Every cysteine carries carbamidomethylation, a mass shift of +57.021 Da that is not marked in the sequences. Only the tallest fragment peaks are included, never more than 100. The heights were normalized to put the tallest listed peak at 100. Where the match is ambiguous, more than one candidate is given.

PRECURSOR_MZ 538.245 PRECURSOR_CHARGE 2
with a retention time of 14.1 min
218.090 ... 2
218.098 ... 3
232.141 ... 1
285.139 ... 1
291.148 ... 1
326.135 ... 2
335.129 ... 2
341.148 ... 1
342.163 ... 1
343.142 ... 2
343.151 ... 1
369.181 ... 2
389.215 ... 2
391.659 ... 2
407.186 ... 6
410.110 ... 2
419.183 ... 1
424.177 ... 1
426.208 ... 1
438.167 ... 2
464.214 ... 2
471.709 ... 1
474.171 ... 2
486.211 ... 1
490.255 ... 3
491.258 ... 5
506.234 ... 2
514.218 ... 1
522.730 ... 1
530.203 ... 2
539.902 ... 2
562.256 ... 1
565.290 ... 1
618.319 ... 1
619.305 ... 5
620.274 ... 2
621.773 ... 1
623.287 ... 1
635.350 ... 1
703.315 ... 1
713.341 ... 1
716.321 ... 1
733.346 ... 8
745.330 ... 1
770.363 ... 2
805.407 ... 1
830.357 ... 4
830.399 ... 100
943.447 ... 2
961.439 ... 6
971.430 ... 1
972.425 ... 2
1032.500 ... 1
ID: NMPNETVDR, probability 0.99
Modified residues: none
Chemical formula: C42H70N14O17S
Theoretical neutral mass: 1074.4764 Da
Intensity explained: 66%
Cleavages seen: 5 of 8
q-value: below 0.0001
Protein: Peptidase, M16 family (CCNA_03699, A0A0H3CC94)
Location: 101-109
Species: Caulobacter vibrioides
Precursor neutral mass: 1074.475 Da
Assignments: 389.215 is y3 +VDR, 619.305 is y5 +ET, 733.346 is y6 +N, 830.399 is y7 +P, 961.439 is y8 +M, 343.142 is b3 +NMP, 716.321 is y6-NH3, 407.186 is y7-NH3 2+, 218.098 is a2, 341.148 is internal PNE

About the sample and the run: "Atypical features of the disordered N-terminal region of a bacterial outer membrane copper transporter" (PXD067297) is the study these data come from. Sample from Caulobacter vibrioides NA1000. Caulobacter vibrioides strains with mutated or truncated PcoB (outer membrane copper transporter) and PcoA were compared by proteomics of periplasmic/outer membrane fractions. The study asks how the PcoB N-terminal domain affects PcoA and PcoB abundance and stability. Sample details: strain: NA1000; medium: PYE. Cleaved with trypsin. Spectra from timsTOF Pro.